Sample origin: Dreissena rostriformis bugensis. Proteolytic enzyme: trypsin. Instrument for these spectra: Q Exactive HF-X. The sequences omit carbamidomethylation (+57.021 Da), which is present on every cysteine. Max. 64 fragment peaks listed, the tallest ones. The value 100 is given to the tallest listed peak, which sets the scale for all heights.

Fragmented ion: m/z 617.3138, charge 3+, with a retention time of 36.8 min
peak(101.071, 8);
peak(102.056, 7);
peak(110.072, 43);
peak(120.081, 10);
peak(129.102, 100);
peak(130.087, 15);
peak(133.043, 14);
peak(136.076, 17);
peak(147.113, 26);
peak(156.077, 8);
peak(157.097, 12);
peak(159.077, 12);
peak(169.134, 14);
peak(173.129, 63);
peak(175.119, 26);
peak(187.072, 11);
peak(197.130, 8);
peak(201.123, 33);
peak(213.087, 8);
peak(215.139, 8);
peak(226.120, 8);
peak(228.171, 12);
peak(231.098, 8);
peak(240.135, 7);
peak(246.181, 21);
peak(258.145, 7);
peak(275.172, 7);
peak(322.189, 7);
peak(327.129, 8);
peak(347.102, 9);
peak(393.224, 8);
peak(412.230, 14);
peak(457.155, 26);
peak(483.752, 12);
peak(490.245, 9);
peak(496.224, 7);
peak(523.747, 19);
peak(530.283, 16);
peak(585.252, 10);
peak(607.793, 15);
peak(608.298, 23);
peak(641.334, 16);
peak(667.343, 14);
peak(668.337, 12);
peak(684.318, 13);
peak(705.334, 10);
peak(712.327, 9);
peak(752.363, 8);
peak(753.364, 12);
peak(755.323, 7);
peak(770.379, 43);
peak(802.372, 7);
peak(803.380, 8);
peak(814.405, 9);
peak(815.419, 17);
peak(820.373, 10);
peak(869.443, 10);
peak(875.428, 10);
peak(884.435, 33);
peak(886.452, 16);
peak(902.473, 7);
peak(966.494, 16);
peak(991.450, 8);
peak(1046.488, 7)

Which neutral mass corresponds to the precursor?
1848.920 Da, from (m/z − 1.00728) × 3.

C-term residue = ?
K = lysine.

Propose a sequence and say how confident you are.
1. TVVKPDEDPVETQHQK | 0.99

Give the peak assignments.
101.071: imm Q
102.056: imm E
110.072: imm H
129.102: y1-H2O
130.087: y1-NH3
147.113: y1
173.129: a2
201.123: b2
258.145: y2-NH3
275.172: y2
412.230: y3
457.155: internal PDED
483.752: y8++
641.334: y5
752.363: y6-H2O
770.379: y6
869.443: y7
884.435: b8
966.494: y8

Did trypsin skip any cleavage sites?
None.

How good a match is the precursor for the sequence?
That is an error of -1.2 ppm, since the calculated m/z is 617.3145.

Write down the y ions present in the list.
y1, y2, y3, y5, y6, y7 and y8.

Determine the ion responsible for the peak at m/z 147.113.
The signal at m/z 147.113 corresponds to y1, namely the last residue (K), charge 1+.